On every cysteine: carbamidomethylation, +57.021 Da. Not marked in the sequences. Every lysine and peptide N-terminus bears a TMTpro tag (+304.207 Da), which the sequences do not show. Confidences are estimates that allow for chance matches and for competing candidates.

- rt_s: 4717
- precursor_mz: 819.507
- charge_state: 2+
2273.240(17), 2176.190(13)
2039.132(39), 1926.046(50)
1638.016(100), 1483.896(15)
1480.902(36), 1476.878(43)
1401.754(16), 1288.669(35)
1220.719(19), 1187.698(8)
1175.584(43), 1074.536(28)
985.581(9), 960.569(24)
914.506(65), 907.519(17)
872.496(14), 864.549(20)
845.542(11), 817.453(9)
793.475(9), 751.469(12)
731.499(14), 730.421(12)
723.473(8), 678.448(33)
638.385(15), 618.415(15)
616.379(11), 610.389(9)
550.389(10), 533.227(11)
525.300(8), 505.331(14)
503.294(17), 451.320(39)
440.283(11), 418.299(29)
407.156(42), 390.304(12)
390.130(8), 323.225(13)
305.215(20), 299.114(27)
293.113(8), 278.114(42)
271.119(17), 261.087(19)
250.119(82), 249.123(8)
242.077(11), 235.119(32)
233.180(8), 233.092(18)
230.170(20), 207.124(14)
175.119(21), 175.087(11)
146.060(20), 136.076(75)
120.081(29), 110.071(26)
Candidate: ISLLNDGGLK
Confidence: 0.99
PTMs: only the fixed ones | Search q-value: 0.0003
Assigned peaks: 305.215 cleaved tag | 390.304 a1 | 418.299 b1 | 451.320 y1 | 505.331 b2 | 618.415 b3 | 678.448 y4 | 731.499 b4 | 793.475 y5 | 845.542 b5 | 907.519 y6 | 960.569 b6 | 1187.698 b9 | 1220.719 y9 | 1638.016 parent

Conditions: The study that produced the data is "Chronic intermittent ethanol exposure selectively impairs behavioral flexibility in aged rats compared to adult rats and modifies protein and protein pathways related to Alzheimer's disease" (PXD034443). Origin (species): Rattus norvegicus. Experimental condition: material: hippocampus; time: young adult (8 weeks old at start); tmt mix: ethanol gavage and water gavage rats; fraction: 15. Peptides were generated by digestion with trypsin. Measurements were performed with Q Exactive HF as the instrument.